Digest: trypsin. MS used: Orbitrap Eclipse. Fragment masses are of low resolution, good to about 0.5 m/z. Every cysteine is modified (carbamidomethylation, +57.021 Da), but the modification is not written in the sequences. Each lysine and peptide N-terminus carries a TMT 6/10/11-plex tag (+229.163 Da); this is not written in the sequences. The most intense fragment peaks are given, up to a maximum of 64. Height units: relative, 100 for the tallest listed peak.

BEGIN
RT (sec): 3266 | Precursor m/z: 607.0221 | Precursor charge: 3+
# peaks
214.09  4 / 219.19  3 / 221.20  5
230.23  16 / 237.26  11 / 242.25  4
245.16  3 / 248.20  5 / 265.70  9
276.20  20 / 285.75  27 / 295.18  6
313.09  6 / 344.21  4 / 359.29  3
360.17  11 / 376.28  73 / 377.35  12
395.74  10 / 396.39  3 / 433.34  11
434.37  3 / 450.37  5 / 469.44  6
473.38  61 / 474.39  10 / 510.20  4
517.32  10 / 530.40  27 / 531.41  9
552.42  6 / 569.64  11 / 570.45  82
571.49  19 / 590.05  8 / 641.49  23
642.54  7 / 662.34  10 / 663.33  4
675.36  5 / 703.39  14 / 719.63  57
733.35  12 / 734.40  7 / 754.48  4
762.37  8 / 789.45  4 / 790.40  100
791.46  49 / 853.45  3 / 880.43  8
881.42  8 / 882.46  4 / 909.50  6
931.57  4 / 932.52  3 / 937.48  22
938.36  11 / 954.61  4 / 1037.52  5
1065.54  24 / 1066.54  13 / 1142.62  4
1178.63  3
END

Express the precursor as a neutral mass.
In daltons, 1818.044, from (m/z − 1.00728) × 3.

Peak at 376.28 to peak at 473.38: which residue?
A gap of 97.10 fits proline (P), residue mass 97.05.

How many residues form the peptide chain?
Residue count: 13.

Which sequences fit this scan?
GGFDLAFQLAPPK
How sure: 99%

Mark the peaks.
[(237.26, "y2^2"), (285.75, "y3^2"), (344.21, "b2"), (359.29, "y1-NH3"), (376.28, "y1"), (377.35, "y1 iso1"), (395.74, "b6^2"), (469.44, "b7^2"), (473.38, "y2"), (474.39, "y2 iso1"), (552.42, "y3-H2O"), (570.45, "y3"), (571.49, "y3 iso1"), (590.05, "b9^2"), (641.49, "y4"), (642.54, "y4 iso1"), (754.48, "y5"), (790.40, "b6"), (791.46, "b6 iso1"), (937.48, "b7"), (938.36, "b7 iso1"), (1065.54, "b8"), (1066.54, "b8 iso1"), (1178.63, "b9")]

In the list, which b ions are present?
b2, b6, b7, b8 and b9.

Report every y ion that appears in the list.
y1, y2, y3, y4 and y5.